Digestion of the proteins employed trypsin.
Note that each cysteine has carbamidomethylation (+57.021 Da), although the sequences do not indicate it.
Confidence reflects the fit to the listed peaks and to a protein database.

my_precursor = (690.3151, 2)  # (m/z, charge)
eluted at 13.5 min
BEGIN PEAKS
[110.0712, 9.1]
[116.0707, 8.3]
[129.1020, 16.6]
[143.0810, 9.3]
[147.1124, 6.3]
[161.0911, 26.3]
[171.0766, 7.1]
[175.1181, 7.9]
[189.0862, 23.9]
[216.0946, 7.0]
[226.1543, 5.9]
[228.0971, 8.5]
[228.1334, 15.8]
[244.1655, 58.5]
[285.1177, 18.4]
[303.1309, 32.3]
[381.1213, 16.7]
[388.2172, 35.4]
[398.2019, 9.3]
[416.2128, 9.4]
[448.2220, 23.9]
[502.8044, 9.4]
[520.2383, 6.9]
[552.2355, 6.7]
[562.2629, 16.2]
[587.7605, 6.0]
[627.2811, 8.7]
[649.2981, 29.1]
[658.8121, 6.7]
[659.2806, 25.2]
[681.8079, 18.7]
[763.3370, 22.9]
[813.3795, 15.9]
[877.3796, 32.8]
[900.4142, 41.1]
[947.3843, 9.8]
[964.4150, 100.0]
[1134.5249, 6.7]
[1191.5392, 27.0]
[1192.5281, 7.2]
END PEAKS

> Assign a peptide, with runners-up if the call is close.
STGGLSNNSNGM[Oxidation]PK
Match confidence: confident, 99%

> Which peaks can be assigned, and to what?
964.4150 [y9], 244.1655 [y2], 900.4142 [y9-CH4SO], 388.2172 [a5], 877.3796 [y8], 303.1309 [b4], 649.2981 [y6], 1191.5392 [y12], 161.0911 [a2], 189.0862 [b2], 448.2220 [y4], 763.3370 [y7], 681.8079 [parent-NH3++], 285.1177 [b4-H2O], 129.1020 [y1-H2O], 562.2629 [y5], 813.3795 [y8-CH4SO], 228.1334 [internal-GGL], 947.3843 [y9-NH3], 416.2128 [b5], 398.2019 [b5-H2O], 228.0971 [b3-H2O], 171.0766 [b2-H2O], 1134.5249 [y11], 147.1124 [y1], 587.7605 [y12-NH3++], 226.1543 [y2-H2O]

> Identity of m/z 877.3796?
m/z 877.3796 = y8; the last 8 residues (NNSNGMPK), charge 1+.

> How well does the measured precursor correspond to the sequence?
m/z calculated: 690.3146. Resulting error: +0.7 ppm.